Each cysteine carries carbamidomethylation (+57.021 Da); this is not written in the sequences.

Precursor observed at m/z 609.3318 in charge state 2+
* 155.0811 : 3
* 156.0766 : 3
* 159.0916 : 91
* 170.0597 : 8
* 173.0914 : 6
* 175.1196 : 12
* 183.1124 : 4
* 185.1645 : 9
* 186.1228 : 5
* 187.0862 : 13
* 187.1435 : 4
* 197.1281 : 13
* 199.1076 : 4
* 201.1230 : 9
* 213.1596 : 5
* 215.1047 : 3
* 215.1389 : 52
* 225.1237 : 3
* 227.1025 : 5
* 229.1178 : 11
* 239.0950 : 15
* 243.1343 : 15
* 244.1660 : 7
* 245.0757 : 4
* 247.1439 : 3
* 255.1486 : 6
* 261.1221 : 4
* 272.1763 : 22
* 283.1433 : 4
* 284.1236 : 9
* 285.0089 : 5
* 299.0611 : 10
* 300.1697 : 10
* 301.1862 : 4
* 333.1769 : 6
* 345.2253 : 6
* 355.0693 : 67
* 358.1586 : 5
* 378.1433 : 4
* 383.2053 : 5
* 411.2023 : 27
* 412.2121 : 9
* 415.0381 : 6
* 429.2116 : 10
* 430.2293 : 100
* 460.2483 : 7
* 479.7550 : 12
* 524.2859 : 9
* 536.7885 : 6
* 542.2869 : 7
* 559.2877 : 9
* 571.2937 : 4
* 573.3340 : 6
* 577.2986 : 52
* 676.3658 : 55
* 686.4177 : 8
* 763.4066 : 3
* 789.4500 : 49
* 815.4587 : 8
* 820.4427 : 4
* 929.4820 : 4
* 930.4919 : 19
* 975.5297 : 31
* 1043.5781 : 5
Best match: ELWLVFPGEK (near certain, 99%)
Mods: none
Error: -0.1 ppm
Share of listed intensity explained: 63%
Backbone bonds with an ion: 6 of 9
Protein match: Putative restriction endonuclease domain-containing protein (aq_1194, O67253)
Residues: 131-140
Order taken from the database: E1-L2, G8-K10
Explained peaks:
430.2293: y4
159.0916: immonium W
676.3658: y6
215.1389: a2
577.2986: y5
789.4500: y7
975.5297: y8
411.2023: b3-18
272.1763: int(LW-28)
243.1343: b2
479.7550: y8-17(2+)
429.2116: b3
300.1697: int(LW)
284.1236: int(PGE)
524.2859: b4-18
559.2877: y5-18
185.1645: int(LV-28)
333.1769: y3
213.1596: int(LV)
247.1439: int(VF)
225.1237: b2-18
155.0811: int(PG)

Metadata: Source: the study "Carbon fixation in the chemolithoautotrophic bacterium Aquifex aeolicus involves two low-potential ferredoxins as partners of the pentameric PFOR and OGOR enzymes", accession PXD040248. organism=Aquifex aeolicus. Recorded for this sample: strain: VF5; material: cells; medium: SME mineral medium with thiosulfate under H2/CO2; time: late exponential phase; extract: total protein extract (5% SDS), S-Trap digestion. The protease here was trypsin. Measured on Q Exactive (HCD).